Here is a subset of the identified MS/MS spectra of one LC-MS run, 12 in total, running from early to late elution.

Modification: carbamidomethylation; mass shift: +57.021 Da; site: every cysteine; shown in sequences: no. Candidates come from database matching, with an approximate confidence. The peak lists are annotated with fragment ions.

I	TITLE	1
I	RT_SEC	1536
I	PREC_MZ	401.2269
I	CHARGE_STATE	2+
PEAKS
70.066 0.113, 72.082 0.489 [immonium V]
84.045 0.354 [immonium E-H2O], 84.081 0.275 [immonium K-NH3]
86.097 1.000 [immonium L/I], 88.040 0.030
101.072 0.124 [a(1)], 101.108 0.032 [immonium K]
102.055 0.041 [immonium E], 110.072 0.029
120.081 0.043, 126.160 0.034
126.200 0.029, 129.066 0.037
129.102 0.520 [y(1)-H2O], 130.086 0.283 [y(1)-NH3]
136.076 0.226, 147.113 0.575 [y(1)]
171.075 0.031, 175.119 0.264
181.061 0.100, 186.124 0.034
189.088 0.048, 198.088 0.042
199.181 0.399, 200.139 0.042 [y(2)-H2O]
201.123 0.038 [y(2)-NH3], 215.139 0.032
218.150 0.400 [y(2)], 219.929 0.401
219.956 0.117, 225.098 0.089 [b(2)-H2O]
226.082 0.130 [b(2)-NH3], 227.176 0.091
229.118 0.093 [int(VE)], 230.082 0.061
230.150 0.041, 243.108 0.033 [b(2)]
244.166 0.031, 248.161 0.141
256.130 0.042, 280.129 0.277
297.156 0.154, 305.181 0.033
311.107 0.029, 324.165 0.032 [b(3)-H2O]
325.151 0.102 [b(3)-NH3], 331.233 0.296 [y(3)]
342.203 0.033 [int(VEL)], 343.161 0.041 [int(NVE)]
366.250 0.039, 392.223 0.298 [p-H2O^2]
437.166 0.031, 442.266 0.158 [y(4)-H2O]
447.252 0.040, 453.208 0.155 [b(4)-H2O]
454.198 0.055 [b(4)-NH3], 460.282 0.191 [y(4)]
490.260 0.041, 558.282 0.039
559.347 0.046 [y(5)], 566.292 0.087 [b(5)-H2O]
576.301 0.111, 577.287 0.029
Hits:
1) QNVELAK (confidence 0.99)
Explained intensity: 65%
Neutral mass: 800.439 Da

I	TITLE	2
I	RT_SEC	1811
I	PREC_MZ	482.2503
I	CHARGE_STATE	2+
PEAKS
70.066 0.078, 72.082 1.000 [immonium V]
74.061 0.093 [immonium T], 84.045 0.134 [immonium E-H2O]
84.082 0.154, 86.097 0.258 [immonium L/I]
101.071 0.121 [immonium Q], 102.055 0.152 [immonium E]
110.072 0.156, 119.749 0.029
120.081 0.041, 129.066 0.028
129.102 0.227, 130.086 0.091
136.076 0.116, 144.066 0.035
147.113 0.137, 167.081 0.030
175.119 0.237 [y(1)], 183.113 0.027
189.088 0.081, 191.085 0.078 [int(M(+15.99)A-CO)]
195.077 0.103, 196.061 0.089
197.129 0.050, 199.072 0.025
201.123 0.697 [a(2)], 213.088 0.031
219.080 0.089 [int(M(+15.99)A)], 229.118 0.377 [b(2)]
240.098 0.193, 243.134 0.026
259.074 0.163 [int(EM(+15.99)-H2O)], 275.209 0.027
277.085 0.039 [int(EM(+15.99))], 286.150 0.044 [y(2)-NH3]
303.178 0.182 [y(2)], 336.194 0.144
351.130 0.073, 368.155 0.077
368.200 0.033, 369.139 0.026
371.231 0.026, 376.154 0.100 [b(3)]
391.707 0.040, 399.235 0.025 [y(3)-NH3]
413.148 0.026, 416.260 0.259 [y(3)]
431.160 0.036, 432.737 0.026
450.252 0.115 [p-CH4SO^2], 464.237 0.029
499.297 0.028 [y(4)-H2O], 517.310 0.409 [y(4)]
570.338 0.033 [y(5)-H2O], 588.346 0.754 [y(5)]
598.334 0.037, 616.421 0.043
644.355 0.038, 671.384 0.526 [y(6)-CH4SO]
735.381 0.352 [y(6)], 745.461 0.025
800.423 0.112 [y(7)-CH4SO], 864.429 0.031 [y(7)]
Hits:
1) VEM(+15.99)ATLQR (confidence 0.99)
Explained intensity: 72%
Neutral mass: 962.486 Da

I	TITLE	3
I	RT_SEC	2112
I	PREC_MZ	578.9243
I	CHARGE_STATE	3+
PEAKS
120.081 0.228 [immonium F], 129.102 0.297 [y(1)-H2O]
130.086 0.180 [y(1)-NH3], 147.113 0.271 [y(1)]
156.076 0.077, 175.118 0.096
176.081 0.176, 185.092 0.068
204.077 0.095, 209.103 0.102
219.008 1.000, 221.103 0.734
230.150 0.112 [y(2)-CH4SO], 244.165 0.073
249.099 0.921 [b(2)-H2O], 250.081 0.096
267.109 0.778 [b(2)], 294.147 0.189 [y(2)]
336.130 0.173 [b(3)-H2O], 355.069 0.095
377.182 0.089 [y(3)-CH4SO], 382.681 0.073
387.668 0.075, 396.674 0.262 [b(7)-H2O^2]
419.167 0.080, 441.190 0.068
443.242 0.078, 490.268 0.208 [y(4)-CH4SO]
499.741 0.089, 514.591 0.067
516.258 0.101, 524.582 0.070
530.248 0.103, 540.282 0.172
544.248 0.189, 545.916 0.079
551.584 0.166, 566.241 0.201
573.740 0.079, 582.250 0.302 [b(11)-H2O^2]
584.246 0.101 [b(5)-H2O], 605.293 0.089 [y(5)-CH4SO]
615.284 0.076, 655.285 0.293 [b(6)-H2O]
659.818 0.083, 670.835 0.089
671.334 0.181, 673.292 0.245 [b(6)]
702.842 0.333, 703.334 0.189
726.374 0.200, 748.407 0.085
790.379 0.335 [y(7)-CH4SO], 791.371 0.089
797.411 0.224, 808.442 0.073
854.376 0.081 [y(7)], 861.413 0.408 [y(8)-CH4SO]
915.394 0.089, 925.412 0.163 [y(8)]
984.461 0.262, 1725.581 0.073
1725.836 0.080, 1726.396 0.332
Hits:
1) EHSTFAHAGQDLM(+15.99)M(+15.99)K (confidence 0.99)
Explained intensity: 46%
Neutral mass: 1733.751 Da

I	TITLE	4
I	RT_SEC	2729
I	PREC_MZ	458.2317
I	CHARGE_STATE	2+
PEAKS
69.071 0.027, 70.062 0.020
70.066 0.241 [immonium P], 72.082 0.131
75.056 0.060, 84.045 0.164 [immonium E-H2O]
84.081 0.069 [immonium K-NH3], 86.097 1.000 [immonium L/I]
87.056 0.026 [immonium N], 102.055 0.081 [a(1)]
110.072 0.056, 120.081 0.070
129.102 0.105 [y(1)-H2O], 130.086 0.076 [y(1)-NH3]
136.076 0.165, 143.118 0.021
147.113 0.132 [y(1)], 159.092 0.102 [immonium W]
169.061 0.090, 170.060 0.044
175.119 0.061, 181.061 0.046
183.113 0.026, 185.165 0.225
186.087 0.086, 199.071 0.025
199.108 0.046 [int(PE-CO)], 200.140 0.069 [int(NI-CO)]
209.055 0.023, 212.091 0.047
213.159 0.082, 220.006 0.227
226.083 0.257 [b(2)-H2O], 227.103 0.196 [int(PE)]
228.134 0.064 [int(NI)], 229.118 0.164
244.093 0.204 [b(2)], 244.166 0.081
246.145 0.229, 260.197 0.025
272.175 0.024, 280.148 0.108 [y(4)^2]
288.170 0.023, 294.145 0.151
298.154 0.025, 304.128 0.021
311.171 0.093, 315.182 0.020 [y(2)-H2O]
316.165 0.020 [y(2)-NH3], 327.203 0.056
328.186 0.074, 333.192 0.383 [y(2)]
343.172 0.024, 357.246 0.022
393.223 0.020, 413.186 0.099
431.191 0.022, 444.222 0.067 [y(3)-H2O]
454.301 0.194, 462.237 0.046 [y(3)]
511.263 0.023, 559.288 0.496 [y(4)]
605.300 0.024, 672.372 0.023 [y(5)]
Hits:
1) ENIPEWK (confidence 0.99)
Explained intensity: 58%
Neutral mass: 914.449 Da

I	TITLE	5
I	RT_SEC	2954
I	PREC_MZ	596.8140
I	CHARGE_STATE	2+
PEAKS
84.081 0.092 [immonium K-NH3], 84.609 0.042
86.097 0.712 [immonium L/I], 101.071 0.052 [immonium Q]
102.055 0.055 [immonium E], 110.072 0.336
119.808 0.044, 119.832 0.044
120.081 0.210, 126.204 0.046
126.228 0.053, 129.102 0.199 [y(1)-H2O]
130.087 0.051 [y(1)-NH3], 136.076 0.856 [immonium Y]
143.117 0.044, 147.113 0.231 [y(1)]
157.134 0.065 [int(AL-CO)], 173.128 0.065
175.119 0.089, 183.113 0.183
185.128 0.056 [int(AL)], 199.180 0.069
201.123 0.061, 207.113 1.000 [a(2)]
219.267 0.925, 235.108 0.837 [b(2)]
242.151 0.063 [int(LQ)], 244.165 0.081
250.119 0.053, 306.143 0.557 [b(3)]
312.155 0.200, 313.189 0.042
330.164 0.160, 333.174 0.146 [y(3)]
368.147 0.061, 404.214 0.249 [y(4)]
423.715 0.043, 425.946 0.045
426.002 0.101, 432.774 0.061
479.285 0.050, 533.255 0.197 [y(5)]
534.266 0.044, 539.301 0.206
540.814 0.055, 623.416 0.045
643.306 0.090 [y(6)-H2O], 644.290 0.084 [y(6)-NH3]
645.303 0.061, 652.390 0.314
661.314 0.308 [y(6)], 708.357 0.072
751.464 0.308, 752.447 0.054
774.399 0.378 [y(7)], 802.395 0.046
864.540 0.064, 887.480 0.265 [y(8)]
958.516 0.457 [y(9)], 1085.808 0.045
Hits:
1) AYALLQEAGEK (confidence 0.99)
Explained intensity: 61%
Neutral mass: 1191.613 Da
Probable second peptide in the scan: LSEIVLHNLR (2+), giving y(1) 175.12, b(2) 201.12, b(3) 330.16, y(4) 539.30, y(5) 652.39, y(7) 864.54

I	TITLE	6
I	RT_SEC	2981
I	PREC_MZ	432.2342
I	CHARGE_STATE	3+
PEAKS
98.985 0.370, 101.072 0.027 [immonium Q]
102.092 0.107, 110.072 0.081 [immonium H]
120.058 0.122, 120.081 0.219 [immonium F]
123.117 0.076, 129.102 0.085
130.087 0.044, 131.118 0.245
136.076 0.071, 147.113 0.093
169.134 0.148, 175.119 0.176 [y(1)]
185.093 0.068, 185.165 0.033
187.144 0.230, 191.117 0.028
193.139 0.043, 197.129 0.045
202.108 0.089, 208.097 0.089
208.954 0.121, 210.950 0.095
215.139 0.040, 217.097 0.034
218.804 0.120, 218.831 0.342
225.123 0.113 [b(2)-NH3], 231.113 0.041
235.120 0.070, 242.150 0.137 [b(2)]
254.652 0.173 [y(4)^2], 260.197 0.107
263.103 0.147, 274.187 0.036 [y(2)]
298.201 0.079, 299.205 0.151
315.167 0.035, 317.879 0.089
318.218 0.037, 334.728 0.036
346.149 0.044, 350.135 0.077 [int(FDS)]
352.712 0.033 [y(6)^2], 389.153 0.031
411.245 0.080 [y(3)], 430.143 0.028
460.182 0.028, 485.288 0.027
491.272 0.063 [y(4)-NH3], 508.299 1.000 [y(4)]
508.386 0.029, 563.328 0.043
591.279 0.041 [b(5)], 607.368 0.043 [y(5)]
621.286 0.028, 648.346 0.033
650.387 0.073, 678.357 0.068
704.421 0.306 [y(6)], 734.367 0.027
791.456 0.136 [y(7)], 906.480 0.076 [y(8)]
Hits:
1) LQFDSPVPHVR (confidence 0.99)
Explained intensity: 41%
Neutral mass: 1293.681 Da

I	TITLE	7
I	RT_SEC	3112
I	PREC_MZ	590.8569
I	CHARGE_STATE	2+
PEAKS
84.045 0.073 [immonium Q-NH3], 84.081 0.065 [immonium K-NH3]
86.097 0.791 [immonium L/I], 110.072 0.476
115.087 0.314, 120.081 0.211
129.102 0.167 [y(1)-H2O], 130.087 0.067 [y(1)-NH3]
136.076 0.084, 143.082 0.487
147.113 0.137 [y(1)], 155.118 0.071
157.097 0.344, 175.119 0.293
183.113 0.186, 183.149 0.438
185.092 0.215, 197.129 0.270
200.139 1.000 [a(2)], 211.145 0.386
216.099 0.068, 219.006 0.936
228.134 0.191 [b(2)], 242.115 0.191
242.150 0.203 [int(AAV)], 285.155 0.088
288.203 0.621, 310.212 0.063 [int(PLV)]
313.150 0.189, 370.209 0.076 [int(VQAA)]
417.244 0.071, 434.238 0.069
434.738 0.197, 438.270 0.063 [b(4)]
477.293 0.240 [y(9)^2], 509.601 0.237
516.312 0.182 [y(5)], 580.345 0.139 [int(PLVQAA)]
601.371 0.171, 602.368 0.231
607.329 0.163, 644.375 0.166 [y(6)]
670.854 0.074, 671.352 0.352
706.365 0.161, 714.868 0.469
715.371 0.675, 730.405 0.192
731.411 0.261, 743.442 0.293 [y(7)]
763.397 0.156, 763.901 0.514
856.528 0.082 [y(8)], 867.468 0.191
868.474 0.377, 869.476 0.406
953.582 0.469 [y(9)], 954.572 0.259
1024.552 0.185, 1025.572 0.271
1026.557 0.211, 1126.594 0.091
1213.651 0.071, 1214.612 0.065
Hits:
1) NLPLVQAAVQK (confidence 0.99)
Explained intensity: 27%
Neutral mass: 1179.699 Da

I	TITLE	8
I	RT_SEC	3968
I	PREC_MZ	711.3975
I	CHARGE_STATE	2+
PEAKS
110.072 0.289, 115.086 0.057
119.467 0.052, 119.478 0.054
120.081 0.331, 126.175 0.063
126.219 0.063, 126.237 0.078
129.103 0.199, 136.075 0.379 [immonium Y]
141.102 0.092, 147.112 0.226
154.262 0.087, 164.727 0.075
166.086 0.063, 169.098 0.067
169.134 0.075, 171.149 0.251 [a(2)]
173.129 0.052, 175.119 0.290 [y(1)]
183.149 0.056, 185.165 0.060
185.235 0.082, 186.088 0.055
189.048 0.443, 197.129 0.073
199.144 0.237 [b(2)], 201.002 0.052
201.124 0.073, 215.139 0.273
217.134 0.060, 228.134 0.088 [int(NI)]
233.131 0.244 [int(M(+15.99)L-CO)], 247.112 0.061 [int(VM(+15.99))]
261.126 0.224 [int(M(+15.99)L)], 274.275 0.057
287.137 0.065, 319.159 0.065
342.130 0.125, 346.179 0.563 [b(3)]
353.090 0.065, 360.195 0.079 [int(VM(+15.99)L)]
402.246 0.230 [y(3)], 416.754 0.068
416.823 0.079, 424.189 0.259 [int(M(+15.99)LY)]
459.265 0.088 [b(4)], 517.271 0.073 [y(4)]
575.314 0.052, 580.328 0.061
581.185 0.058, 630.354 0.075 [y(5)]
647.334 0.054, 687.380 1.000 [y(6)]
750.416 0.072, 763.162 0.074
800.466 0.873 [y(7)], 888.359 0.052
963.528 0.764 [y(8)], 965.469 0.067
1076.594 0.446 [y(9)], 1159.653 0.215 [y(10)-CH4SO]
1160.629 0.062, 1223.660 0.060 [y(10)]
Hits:
1) VVM(+15.99)LYLGLDNIR (confidence 0.99)
Explained intensity: 61%
Neutral mass: 1420.780 Da

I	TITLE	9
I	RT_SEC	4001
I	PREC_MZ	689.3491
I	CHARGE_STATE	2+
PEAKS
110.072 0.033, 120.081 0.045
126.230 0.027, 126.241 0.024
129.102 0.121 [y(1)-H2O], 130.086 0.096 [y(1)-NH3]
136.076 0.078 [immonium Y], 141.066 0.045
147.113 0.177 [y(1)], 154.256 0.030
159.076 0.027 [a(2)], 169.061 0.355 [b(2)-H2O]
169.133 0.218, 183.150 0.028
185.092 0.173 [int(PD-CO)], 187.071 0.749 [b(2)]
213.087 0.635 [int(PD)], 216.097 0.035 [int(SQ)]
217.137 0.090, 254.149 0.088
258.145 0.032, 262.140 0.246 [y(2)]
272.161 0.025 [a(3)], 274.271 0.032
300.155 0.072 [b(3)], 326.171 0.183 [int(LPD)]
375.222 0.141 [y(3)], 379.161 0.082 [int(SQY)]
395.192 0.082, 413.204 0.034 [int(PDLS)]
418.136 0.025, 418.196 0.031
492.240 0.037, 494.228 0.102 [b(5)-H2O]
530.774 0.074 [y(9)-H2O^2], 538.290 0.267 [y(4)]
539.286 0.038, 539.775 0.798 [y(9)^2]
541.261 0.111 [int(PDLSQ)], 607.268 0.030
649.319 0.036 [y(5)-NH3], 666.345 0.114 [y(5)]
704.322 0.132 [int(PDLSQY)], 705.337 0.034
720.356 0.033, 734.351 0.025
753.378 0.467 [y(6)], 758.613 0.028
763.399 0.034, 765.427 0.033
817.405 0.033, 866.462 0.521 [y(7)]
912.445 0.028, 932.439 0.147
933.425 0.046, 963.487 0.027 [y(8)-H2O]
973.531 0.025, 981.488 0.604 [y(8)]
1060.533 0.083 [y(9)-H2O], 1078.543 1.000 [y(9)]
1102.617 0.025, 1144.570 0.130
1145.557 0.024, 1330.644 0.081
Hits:
1) EGLPDLSQYLDK (confidence 0.99)
Explained intensity: 82%
Neutral mass: 1376.684 Da

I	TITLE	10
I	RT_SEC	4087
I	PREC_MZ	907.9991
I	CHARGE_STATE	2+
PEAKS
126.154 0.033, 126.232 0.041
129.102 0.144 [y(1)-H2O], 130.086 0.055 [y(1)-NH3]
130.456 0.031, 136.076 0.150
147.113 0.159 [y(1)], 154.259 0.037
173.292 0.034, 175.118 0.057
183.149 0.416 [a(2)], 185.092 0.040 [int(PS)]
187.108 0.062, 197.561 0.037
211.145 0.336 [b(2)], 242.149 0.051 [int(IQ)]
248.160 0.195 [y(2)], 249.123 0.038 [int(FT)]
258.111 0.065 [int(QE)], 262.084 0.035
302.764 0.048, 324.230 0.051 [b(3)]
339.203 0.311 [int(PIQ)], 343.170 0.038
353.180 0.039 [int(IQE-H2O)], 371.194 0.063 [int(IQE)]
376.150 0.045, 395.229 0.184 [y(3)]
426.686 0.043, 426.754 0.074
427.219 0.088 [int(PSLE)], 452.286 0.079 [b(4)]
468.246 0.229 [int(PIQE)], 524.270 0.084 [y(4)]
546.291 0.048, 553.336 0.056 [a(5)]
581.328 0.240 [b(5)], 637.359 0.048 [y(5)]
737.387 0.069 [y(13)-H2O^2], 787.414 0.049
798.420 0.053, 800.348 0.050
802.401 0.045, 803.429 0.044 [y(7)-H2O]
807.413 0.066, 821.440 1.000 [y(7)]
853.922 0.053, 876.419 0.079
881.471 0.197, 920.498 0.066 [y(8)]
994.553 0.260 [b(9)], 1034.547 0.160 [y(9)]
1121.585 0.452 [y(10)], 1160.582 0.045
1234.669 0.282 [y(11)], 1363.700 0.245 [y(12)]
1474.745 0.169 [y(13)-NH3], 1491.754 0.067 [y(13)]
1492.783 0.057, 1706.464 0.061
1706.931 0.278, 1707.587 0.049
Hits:
1) IPIQELSNVPSLEFTK (confidence 0.99)
Explained intensity: 75%
Neutral mass: 1813.984 Da

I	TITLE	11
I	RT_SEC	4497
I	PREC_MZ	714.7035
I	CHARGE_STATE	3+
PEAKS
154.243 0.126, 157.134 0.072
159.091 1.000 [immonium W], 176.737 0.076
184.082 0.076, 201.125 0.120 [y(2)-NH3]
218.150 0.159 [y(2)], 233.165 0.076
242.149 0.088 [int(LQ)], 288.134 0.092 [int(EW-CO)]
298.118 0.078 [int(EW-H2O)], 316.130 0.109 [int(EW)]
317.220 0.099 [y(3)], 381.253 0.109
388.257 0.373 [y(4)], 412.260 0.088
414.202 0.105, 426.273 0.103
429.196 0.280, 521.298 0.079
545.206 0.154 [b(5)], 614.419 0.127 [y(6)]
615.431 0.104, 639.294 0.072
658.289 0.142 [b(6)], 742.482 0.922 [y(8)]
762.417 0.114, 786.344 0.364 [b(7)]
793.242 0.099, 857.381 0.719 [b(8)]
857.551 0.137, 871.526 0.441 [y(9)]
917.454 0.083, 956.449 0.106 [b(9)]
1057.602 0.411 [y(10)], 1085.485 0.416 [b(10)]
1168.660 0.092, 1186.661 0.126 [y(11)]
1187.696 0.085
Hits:
1) M(+15.99)PNGELQAVEWEGALIAVAK (confidence 0.99)
Explained intensity: 75%
Neutral mass: 2141.089 Da

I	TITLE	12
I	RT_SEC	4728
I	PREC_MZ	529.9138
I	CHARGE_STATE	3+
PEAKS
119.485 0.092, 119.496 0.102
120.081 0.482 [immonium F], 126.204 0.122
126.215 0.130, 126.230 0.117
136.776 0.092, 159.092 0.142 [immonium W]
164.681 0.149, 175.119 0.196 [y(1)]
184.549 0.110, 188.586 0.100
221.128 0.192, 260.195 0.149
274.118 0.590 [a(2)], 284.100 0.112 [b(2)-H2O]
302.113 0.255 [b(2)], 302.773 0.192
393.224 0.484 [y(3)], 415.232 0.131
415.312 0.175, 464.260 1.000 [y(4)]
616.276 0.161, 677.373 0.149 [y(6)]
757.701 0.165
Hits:
1) DWETFMTNVAFAR (confidence 0.90)
Explained intensity: 61%
Neutral mass: 1586.720 Da

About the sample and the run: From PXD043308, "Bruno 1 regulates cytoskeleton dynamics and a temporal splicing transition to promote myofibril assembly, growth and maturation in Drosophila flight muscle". The sample comes from Drosophila melanogaster. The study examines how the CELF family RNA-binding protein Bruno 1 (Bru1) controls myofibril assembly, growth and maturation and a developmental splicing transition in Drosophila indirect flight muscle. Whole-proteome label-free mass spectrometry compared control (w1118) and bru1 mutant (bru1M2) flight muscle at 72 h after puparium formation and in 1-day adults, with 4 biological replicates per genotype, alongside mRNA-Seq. Experimental condition: material: flight muscle. Protein digestion was performed with trypsin. Instrument: Q Exactive HF, HCD.